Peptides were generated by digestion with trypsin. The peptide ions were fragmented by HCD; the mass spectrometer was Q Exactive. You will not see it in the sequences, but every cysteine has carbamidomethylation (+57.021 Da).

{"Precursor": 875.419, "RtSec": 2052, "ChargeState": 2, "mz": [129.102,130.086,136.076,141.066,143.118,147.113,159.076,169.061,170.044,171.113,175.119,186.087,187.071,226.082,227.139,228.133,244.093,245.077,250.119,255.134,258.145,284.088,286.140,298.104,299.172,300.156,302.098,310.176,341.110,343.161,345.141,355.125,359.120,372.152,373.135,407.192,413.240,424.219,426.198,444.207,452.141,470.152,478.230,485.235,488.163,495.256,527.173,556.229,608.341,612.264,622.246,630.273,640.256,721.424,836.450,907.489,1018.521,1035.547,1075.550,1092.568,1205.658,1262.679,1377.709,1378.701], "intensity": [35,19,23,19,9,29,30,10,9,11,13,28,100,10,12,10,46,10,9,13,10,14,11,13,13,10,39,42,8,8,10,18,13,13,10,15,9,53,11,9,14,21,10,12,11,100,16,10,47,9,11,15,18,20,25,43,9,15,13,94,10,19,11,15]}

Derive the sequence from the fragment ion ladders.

From precursor m/z 875.419 and charge 2+, the neutral mass comes to 1748.823 Da.

y series, reading in from the C-terminus, initial value water plus a proton (19.018):
y1 147.113: +128.095 = K
y2 310.176: +163.063 = Y
y3 424.219: +114.043 = N
y4 495.256: +71.037 = A
y5 608.341: +113.085 = L/I
y6 721.424: +113.083 = L/I
y7 836.450: +115.026 = D
y8 907.489: +71.039 = A
y9 1035.547: +128.058 = Q
y10 1092.568: +57.021 = G
y11 1205.658: +113.090 = L/I
y12 1262.679: +57.021 = G
y13 1377.709: +115.030 = D
Difference between MH+ and the last y ion: 372.12 = a gap that this step does not resolve

b series read N-terminus first; origin at a proton (1.007):
b(n) 187.071: +186.064 = a gap, perhaps W, or A + D, or E + G
b(n) 244.093: +57.022 = G
b(n) 373.135: +129.042 = E
b(n) 488.163: +115.028 = D

What the steps support is (186.064 Da)GEDGLGQADLLANYK; they leave the rest open. Each L may be isoleucine.

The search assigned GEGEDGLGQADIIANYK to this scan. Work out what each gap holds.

GE weighs 186.064, for the gap of 186.064.
Whole peptide: calculated 1748.822 Da, measured 1748.823.

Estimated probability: 0.99
Matched peaks:
147.113,y1
310.176,y2
424.219,y3
495.256,y4
608.341,y5
721.424,y6
836.450,y7
907.489,y8
1035.547,y9
1092.568,y10
1205.658,y11
1262.679,y12
1377.709,y13
187.071,b2
244.093,b3
373.135,b4
488.163,b5
129.102,y1-H2O
130.086,y1-NH3
407.192,y3-NH3
478.230,y4-NH3
1018.521,y9-NH3
1075.550,y10-NH3
169.061,b2-H2O
226.082,b3-H2O
355.125,b4-H2O
470.152,b5-H2O
527.173,b6-H2O
640.256,b7-H2O
159.076,a2
345.141,a4
143.118,internal GL-CO
171.113,internal GL
186.087,internal GQ
228.133,internal GLG
245.077,internal ED
284.088,internal GED-H2O
286.140,internal DGL
299.172,internal LGQ
300.156,internal ADI
302.098,internal GED
343.161,internal DGLG
359.120,internal GEDG
372.152,internal GQAD
413.240,internal ADII
136.076,imm(Y)
1378.701,y13 isotope